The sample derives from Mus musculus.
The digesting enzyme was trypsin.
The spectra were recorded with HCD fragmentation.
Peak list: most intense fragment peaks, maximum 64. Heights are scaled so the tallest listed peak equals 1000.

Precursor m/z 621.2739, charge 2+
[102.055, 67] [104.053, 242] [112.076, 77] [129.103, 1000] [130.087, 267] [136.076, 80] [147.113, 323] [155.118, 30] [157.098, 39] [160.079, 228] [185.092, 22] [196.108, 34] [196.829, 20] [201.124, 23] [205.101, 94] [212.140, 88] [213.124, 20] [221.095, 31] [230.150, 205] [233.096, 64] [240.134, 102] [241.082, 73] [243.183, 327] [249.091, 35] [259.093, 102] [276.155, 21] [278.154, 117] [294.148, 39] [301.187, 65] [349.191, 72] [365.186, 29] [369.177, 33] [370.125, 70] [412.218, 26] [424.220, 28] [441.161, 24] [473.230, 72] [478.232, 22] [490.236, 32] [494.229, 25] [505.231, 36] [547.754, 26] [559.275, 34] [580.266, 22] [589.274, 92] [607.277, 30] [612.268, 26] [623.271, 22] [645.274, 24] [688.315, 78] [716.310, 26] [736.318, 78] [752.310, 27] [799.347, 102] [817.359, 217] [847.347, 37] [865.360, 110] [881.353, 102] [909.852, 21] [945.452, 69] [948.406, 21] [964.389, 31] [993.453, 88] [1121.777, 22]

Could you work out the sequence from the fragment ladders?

The precursor at m/z 621.2739, charge 2+, has a neutral mass of 1240.533 Da.

The y ladder begins at 19.018 (water plus a proton) and is read from the C-terminus:
y1 147.113: +128.095 = K
y2 278.154: +131.041 = M
y3 349.191: +71.037 = A
y4 478.232: +129.041 = E
y5 607.277: +129.045 = E
y6 736.318: +129.041 = E
y7 865.360: +129.042 = E
y8 993.453: +128.093 = K
Delta (MH+ - last y): 248.09 = a gap (could be M(+15.99) + T, in either order)

Reading the b ions from the N-terminus, with a proton (1.007) as the start:
b2 249.091: +248.084 = a gap (could be M(+15.99) + T, in either order)
b(n) 964.389: +715.298 = residues not identified by this step
Whole peptide (MH+, less water) minus the last b ion: 259.14 = a gap (could be K + M, in either order)

Reading, N- to C-terminus: <gap 248.084>KEEEEAMK (unresolved stretches are given as masses).

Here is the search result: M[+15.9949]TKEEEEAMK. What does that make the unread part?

The gap of 248.084 is M[+15.9949]T, calculated 248.083.
Total: 1240.532 Da calculated, 1240.533 Da from the precursor.

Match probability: 0.99
Peak identities:
129.103	y1-H2O
147.113	y1
130.087	y1-NH3
104.053	immonium M
278.154	y2
865.360	y7
589.274	prec-CH4SO++
993.453	y8
736.318	y6
349.191	y3
102.055	immonium E
847.347	y7-H2O
249.091	b2
221.095	a2
964.389	b8
607.277	y5
612.268	prec-H2O++
547.754	y9++
478.232	y4
185.092	b2-CH4SO